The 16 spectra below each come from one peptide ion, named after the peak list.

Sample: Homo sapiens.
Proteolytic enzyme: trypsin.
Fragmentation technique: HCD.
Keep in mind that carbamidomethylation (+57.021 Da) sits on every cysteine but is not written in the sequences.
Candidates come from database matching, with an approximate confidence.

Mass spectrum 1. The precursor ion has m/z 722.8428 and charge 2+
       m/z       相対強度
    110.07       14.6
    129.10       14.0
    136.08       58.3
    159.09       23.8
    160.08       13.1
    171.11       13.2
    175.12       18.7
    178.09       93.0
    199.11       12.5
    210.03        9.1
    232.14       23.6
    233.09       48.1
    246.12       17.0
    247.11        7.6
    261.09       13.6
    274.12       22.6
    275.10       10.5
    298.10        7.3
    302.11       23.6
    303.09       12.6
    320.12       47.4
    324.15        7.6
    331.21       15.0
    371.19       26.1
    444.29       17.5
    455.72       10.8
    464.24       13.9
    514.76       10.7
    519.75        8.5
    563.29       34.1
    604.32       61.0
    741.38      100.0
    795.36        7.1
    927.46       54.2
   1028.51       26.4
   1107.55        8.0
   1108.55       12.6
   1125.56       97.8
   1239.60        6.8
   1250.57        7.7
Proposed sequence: [Acetyl]-YNPTWHCIVGR
Certainty: confident, 99%
Could also be: none
Fragment ions: immonium H at 110.07 | immonium Y at 136.08 | immonium W at 159.09 | int. PT-CO at 171.11 | y1 at 175.12 | a1 at 178.09 | int. PT at 199.11 | y2 at 232.14 | int. HC at 298.10 | b2-H2O at 302.11 | b2-NH3 at 303.09 | b2 at 320.12 | int. WH at 324.15 | y3 at 331.21 | y6^2 at 371.19 | y4 at 444.29 | y7-NH3^2 at 455.72 | y7^2 at 464.24 | y8^2 at 514.76 | y9^2 at 563.29 | y5 at 604.32 | y6 at 741.38 | int. PTWHCI at 795.36 | y7 at 927.46 | y8 at 1028.51 | y9-H2O at 1107.55 | y9 at 1125.56 | y10 at 1239.60

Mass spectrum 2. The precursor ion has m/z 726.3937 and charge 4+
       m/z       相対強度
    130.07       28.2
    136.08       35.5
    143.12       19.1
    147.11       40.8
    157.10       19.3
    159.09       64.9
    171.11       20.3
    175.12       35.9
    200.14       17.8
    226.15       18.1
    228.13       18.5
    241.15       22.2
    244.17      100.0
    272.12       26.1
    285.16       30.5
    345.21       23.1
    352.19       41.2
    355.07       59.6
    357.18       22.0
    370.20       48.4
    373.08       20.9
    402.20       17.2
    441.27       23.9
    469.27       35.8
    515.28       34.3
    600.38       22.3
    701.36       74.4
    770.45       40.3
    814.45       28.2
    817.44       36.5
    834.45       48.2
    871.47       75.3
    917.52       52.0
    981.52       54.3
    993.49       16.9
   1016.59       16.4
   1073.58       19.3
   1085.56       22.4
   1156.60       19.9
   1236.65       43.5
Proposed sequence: KGTDLWLGVDALGLNIYEKDDKLTPK
Certainty: confident, 99%
Could also be: none
Fragment ions: immonium Y at 136.08 | int. LG-CO at 143.12 | y1 at 147.11 | int. GV at 157.10 | immonium W at 159.09 | int. LG at 171.11 | int. LN-CO at 200.14 | y2-H2O at 226.15 | int. LN at 228.13 | y2 at 244.17 | int. GVD at 272.12 | int. GLN at 285.16 | y3 at 345.21 | int. DALG at 357.18 | b4 at 402.20 | y4-NH3 at 441.27 | b5 at 515.28 | b6 at 701.36 | b7 at 814.45 | y14^2 at 817.44 | b8 at 871.47 | y9 at 1073.58 | b10 at 1085.56 | b11 at 1156.60 | y10 at 1236.65

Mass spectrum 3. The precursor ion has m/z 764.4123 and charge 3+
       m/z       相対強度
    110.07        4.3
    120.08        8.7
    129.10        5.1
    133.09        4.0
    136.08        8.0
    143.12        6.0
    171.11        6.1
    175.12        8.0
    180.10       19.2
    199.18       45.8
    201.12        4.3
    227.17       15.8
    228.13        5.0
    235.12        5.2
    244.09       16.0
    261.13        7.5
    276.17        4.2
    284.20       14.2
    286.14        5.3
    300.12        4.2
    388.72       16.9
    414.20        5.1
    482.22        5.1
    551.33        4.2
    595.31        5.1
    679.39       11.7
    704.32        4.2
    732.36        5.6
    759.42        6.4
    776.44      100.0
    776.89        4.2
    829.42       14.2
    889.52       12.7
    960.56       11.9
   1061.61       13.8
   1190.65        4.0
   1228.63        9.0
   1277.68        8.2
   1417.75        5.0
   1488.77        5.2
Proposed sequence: IIGLDQVAGM[Oxidation]SETALPGAFKTR
Certainty: confident, 99%
Could also be: none
Fragment ions: immonium F at 120.08 | int. IG-CO at 143.12 | int. IG at 171.11 | y1 at 175.12 | a2 at 199.18 | b2 at 227.17 | int. QV at 228.13 | int. DQ at 244.09 | y2 at 276.17 | b3 at 284.20 | int. GLD at 286.14 | y7^2 at 388.72 | int. GLDQ at 414.20 | y4 at 551.33 | y6 at 679.39 | y14-H2O^2 at 732.36 | y7 at 776.44 | y15^2 at 776.89 | y8 at 889.52 | y9 at 960.56 | y10 at 1061.61 | y11 at 1190.65 | y12 at 1277.68 | y14-CH4SO at 1417.75 | y15-CH4SO at 1488.77

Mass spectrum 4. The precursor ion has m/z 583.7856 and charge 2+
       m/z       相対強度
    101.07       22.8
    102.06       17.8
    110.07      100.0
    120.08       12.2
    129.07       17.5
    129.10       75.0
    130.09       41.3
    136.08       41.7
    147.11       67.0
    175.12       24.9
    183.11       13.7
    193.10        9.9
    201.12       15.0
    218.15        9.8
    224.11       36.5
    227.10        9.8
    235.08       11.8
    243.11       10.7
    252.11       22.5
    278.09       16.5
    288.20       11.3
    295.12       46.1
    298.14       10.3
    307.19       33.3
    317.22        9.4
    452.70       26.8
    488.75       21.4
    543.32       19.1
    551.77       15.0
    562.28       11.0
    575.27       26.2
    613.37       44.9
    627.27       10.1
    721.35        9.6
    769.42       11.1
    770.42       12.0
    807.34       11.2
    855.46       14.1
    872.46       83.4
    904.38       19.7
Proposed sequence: [Carbamyl]-NHPMTPEAVK
Certainty: probable, 90%
Could also be: none
Fragment ions: immonium E at 102.06 | immonium H at 110.07 | y1-H2O at 129.10 | y1-NH3 at 130.09 | y1 at 147.11 | int. PE at 227.10 | b2-NH3 at 278.09 | b2 at 295.12 | int. PEA at 298.14 | y3 at 317.22 | y5 at 543.32 | p-NH3^2 at 575.27 | y8 at 872.46

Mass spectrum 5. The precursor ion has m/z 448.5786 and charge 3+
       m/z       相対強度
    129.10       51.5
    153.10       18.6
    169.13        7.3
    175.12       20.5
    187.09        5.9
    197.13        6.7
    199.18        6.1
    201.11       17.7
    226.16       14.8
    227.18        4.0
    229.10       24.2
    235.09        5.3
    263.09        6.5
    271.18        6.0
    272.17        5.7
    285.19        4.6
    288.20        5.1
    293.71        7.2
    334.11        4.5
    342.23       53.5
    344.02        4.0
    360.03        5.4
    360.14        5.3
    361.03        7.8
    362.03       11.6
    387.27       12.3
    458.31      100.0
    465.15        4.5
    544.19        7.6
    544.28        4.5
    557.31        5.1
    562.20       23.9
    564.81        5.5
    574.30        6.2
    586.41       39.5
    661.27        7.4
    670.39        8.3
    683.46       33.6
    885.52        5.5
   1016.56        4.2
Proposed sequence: VPMMSDPKAVLR
Certainty: confident, 99%
Could also be: none
Fragment ions: a2 at 169.13 | y1 at 175.12 | b2 at 197.13 | int. PM-CO at 201.11 | int. PK at 226.16 | int. PM at 229.10 | int. MM-CO at 235.09 | int. MM at 263.09 | y2-NH3 at 271.18 | y5-NH3^2 at 285.19 | y2 at 288.20 | y5^2 at 293.71 | int. MSD at 334.11 | y6^2 at 342.23 | int. PMM at 360.14 | y3 at 387.27 | y4 at 458.31 | int. MMSD at 465.15 | int. PMMSD at 562.20 | y10^2 at 574.30 | y5 at 586.41 | b6 at 661.27 | y6 at 683.46 | y8 at 885.52 | y9 at 1016.56

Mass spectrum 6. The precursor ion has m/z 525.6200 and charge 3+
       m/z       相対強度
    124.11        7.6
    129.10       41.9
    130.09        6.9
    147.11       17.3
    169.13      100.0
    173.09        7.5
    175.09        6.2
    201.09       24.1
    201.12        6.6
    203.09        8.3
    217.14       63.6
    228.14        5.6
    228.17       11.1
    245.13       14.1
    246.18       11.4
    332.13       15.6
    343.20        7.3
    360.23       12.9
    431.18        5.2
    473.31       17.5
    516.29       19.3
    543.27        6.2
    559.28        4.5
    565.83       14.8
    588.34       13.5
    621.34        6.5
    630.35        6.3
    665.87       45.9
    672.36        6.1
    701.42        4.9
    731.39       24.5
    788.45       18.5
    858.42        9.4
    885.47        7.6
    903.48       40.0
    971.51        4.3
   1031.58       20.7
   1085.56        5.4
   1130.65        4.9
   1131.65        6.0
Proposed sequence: LMAEVKDSLDINVK
Certainty: probable, 90%
Could also be: none
Fragment ions: y1-H2O at 129.10 | y1-NH3 at 130.09 | y1 at 147.11 | int. AE-CO at 173.09 | int. MA-CO at 175.09 | int. AE at 201.09 | int. SL at 201.12 | int. MA at 203.09 | a2 at 217.14 | int. IN at 228.14 | y2-H2O at 228.17 | b2 at 245.13 | y2 at 246.18 | int. MAE at 332.13 | y3-NH3 at 343.20 | y3 at 360.23 | y4 at 473.31 | y9^2 at 516.29 | y10^2 at 565.83 | y5 at 588.34 | y11-H2O^2 at 621.34 | y11^2 at 630.35 | y12^2 at 665.87 | y6 at 701.42 | y13^2 at 731.39 | y7 at 788.45 | y8-H2O at 885.47 | y8 at 903.48 | y9 at 1031.58 | y10 at 1130.65 | y10+i at 1131.65

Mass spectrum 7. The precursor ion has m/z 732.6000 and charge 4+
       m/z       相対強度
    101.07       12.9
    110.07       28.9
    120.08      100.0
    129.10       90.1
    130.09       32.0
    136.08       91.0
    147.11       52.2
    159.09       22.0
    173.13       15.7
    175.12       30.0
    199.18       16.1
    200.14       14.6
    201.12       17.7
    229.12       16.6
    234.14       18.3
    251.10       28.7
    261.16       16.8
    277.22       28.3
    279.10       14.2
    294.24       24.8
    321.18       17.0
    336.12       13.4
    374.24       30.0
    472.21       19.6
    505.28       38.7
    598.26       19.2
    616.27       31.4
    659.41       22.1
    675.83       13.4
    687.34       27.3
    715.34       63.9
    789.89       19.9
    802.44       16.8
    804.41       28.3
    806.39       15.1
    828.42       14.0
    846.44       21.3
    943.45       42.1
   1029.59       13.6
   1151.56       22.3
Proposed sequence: RAEDGSVIDYELIDQDARDLYDAGVK with an M+1 precursor
Certainty: probable, 90%
Could also be: none
Fragment ions: immonium Q at 101.07 | y1-H2O at 129.10 | y1-NH3 at 130.09 | immonium Y at 136.08 | y1 at 147.11 | y4 at 374.24 | b4 at 472.21 | b6-H2O at 598.26 | b6 at 616.27 | y12^2 at 675.83 | a7 at 687.34 | b7 at 715.34 | y14^2 at 789.89 | b8 at 828.42 | y15^2 at 846.44 | b9 at 943.45

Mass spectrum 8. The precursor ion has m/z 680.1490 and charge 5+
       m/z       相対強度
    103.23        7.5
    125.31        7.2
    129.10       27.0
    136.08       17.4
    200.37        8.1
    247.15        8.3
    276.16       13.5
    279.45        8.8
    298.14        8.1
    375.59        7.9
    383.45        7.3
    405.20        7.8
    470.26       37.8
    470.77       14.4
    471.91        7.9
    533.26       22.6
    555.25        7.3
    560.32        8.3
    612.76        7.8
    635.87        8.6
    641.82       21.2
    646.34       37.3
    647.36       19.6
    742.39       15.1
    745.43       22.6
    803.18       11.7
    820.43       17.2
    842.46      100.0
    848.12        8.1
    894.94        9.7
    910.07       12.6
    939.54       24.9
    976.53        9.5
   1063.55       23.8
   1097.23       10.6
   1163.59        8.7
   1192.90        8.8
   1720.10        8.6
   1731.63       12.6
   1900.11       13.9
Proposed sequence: KYEGGRELSDFISYLQREATNPPVIQEEK
Certainty: probable, 90%
Could also be: none
Fragment ions: y1-H2O at 129.10 | immonium Y at 136.08 | y2 at 276.16 | y3 at 405.20 | y8^2 at 470.26 | y4 at 533.26 | b11^2 at 641.82 | y5 at 646.34 | y6 at 745.43 | y7 at 842.46 | b20-H2O^2 at 1163.59

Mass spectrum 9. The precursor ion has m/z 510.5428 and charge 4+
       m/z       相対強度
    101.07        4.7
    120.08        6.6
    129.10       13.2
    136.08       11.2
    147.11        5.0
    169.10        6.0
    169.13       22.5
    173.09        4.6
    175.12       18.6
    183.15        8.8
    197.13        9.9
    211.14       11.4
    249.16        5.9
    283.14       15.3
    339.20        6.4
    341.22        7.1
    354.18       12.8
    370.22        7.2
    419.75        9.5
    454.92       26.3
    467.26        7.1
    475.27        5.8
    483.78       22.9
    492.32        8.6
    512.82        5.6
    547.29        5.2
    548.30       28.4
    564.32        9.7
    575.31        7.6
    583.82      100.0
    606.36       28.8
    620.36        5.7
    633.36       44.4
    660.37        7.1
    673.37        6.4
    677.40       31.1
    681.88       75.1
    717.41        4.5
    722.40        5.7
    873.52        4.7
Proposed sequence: IPLPANAPVAEQVSALHRR
Certainty: confident, 98%
Could also be: none
Fragment ions: immonium Q at 101.07 | int. PA at 169.10 | int. PV-CO at 169.13 | y1 at 175.12 | a2 at 183.15 | int. PV at 197.13 | b2 at 211.14 | int. PAN at 283.14 | int. APVA at 339.20 | int. PANA at 354.18 | y6^2 at 370.22 | y7^2 at 419.75 | y12^3 at 454.92 | y8-NH3^2 at 475.27 | y8^2 at 483.78 | b5 at 492.32 | y9^2 at 548.30 | int. PLPANA at 564.32 | y10-NH3^2 at 575.31 | y10^2 at 583.82 | b6 at 606.36 | y11^2 at 633.36 | b7-NH3 at 660.37 | y12-NH3^2 at 673.37 | b7 at 677.40 | y12^2 at 681.88 | y13^2 at 717.41 | y6-NH3 at 722.40 | b9 at 873.52

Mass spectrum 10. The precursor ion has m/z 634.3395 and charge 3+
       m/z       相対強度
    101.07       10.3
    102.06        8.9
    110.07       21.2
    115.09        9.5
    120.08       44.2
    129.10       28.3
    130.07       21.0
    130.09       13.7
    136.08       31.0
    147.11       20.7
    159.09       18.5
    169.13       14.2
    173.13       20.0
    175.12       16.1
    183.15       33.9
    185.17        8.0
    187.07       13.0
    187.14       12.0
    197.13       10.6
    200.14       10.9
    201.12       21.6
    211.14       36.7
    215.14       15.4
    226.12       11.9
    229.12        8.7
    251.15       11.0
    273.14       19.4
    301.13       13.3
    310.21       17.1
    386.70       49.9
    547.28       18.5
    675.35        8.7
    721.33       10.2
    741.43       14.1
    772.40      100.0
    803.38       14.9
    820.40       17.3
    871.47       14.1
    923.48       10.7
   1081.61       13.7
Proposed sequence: NWSYLGVPIVPQSQQGK
Certainty: confident, 99%
Could also be: none
Fragment ions: immonium Q at 101.07 | y1-H2O at 129.10 | y1-NH3 at 130.09 | immonium Y at 136.08 | y1 at 147.11 | immonium W at 159.09 | int. VP-CO at 169.13 | int. PI-CO at 183.15 | int. VP at 197.13 | int. PI at 211.14 | int. PQ at 226.12 | a2 at 273.14 | b2 at 301.13 | int. VPI at 310.21 | y7^2 at 386.70 | y5 at 547.28 | y6 at 675.35 | b6 at 721.33 | y7 at 772.40 | b7-NH3 at 803.38 | b7 at 820.40 | y8 at 871.47 | y10 at 1081.61

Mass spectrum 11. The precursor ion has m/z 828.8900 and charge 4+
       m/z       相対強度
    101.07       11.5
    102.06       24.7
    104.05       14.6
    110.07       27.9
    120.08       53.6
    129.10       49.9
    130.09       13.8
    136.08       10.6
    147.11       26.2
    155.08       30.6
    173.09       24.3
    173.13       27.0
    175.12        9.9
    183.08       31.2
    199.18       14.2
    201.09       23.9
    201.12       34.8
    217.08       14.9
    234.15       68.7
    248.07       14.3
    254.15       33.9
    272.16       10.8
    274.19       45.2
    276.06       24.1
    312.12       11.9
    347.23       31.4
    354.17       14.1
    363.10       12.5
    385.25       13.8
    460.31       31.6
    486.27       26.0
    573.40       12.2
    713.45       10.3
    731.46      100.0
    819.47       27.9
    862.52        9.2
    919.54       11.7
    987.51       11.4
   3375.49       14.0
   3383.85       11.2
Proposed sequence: EAESCDCLQGFQLTHSLGGGTGSGMGTLLLSK with an M+1 precursor
Certainty: probable, 90%
Could also be: none
Fragment ions: immonium Q at 101.07 | a1 at 102.06 | immonium M at 104.05 | immonium H at 110.07 | immonium F at 120.08 | y1-H2O at 129.10 | y1-NH3 at 130.09 | y1 at 147.11 | a2 at 173.09 | int. SL-CO at 173.13 | b2-H2O at 183.08 | b2 at 201.09 | int. SL at 201.12 | int. ES at 217.08 | y2 at 234.15 | int. SC at 248.07 | int. GTL-H2O at 254.15 | int. GTL at 272.16 | int. CD at 276.06 | b3-H2O at 312.12 | y3 at 347.23 | int. SCD at 363.10 | int. GTLL at 385.25 | y4 at 460.31 | y5 at 573.40 | y7 at 731.46 | y8 at 862.52 | y9 at 919.54

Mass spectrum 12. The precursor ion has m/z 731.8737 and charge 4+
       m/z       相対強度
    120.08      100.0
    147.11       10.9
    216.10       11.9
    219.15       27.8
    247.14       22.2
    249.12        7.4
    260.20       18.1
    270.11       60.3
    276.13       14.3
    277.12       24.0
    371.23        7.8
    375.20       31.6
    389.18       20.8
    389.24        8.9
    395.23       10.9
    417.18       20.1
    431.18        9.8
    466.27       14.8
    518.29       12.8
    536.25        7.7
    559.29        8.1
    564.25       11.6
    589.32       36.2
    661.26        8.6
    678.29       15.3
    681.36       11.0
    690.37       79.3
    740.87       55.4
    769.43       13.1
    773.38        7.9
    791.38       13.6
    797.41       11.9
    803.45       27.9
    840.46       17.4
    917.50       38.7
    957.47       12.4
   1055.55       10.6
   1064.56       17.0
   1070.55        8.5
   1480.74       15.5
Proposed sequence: VFQPSPLASQFELPGDFFNLTAEEIK
Certainty: confident, 99%
Could also be: none
Fragment ions: immonium F at 120.08 | y1 at 147.11 | int. SQ at 216.10 | a2 at 219.15 | b2 at 247.14 | int. FE-CO at 249.12 | y2 at 260.20 | int. PGD at 270.11 | int. FQ at 276.13 | int. FE at 277.12 | y3-H2O at 371.23 | b3 at 375.20 | y3 at 389.24 | int. PSPL at 395.23 | int. PGDF at 417.18 | int. TAEE at 431.18 | int. PSPLA at 466.27 | y4 at 518.29 | b5 at 559.29 | int. PGDFF at 564.25 | y5 at 589.32 | int. PGDFFN at 678.29 | y6 at 690.37 | y13^2 at 740.87 | b7 at 769.43 | y14^2 at 797.41 | y7 at 803.45 | b8 at 840.46 | y8 at 917.50 | b10 at 1055.55 | y9 at 1064.56 | y13 at 1480.74

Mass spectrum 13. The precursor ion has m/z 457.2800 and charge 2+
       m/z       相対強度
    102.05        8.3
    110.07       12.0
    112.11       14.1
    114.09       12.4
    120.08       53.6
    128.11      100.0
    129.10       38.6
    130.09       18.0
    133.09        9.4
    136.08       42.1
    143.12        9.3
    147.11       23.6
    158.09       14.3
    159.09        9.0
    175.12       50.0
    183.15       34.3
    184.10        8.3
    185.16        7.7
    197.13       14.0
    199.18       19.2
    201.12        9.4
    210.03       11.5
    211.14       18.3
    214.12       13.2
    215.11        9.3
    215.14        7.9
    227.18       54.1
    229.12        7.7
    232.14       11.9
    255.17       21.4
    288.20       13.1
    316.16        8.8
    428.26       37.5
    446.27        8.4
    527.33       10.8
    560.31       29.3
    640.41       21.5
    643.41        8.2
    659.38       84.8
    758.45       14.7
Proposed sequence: [Acetyl]-IVVNLTGR
Certainty: probable, 90%
Could also be: none
Fragment ions: a1 at 128.11 | y1-NH3 at 158.09 | y1 at 175.12 | int. LT-H2O at 197.13 | int. VN at 214.12 | y2-NH3 at 215.11 | int. LT at 215.14 | a2 at 227.18 | y2 at 232.14 | b2 at 255.17 | y3-NH3 at 316.16 | y4-H2O at 428.26 | y4 at 446.27 | y5 at 560.31 | y6 at 659.38 | y7 at 758.45

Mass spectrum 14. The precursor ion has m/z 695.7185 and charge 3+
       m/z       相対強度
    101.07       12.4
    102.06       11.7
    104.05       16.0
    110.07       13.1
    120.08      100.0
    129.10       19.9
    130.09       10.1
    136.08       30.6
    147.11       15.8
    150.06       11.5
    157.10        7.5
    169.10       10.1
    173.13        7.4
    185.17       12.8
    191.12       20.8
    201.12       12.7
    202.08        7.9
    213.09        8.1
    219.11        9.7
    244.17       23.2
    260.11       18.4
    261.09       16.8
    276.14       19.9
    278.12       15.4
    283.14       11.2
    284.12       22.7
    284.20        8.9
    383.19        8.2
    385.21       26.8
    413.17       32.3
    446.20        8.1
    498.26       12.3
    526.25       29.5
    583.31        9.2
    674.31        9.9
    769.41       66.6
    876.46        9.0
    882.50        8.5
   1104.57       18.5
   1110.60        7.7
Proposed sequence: LGIFPANYVEVLPADEIPK
Certainty: probable, 90%
Could also be: none
Fragment ions: immonium E at 102.06 | immonium F at 120.08 | y1-H2O at 129.10 | y1-NH3 at 130.09 | immonium Y at 136.08 | y1 at 147.11 | int. PA at 169.10 | y2 at 244.17 | int. PAN at 283.14 | int. PAD at 284.12 | b3 at 284.20 | y7^2 at 385.21 | int. PADE at 413.17 | int. PANY at 446.20 | int. PADEI at 526.25 | y5-H2O at 583.31 | y7 at 769.41 | b8 at 876.46 | y8 at 882.50 | b10 at 1104.57 | y10 at 1110.60

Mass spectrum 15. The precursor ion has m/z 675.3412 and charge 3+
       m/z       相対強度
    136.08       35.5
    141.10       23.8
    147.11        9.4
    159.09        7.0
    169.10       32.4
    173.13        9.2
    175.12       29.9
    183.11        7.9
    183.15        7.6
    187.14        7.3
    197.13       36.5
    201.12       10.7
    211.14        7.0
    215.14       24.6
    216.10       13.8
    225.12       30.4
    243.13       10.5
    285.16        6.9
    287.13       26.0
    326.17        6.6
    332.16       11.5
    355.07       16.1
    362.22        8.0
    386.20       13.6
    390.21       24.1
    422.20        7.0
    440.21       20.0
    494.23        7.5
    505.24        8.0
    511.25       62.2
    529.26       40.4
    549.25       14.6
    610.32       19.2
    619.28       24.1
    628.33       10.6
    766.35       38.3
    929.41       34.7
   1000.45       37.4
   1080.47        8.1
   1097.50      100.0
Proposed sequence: [Acetyl]-TVTNAVVTVPAYFNDSQR
Certainty: confident, 99%
Could also be: none
Fragment ions: immonium Y at 136.08 | int. PA-CO at 141.10 | int. PA at 169.10 | int. VT-CO at 173.13 | y1 at 175.12 | int. VT-H2O at 183.11 | int. VP at 197.13 | int. VT at 201.12 | a2 at 215.14 | int. TN at 216.10 | b2-H2O at 225.12 | b2 at 243.13 | int. NAV at 285.16 | int. TNA at 287.13 | b3-H2O at 326.17 | int. PAY at 332.16 | int. VTNA at 386.20 | y3 at 390.21 | b4-H2O at 440.21 | y4 at 505.24 | b5-H2O at 511.25 | b5 at 529.26 | y9^2 at 549.25 | b6-H2O at 610.32 | y5 at 619.28 | b6 at 628.33 | y6 at 766.35 | y7 at 929.41 | y8 at 1000.45 | y9-NH3 at 1080.47 | y9 at 1097.50

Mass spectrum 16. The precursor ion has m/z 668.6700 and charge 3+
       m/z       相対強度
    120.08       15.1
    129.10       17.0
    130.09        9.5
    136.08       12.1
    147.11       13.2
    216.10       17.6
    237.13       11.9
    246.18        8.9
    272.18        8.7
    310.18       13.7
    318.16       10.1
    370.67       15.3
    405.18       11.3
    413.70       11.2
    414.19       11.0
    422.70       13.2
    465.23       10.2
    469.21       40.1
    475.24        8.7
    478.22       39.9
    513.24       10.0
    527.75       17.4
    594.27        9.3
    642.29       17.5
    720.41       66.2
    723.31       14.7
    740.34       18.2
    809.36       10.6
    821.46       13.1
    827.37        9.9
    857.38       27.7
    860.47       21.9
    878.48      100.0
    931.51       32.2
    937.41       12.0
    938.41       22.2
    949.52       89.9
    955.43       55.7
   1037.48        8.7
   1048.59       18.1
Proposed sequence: [Acetyl]-GHVFEESQVAGTPMFVVK
Certainty: probable, 90%
Could also be: none
Fragment ions: immonium F at 120.08 | y1-H2O at 129.10 | y1-NH3 at 130.09 | y1 at 147.11 | int. SQ at 216.10 | int. HV at 237.13 | y2 at 246.18 | b3-H2O at 318.16 | b4-H2O at 465.23 | int. PMFV at 475.24 | b5-H2O at 594.27 | y6 at 720.41 | b6-H2O at 723.31 | y7 at 821.46 | y8-H2O at 860.47 | y8 at 878.48 | y9-H2O at 931.51 | b8-H2O at 938.41 | y9 at 949.52 | b9-H2O at 1037.48 | y10 at 1048.59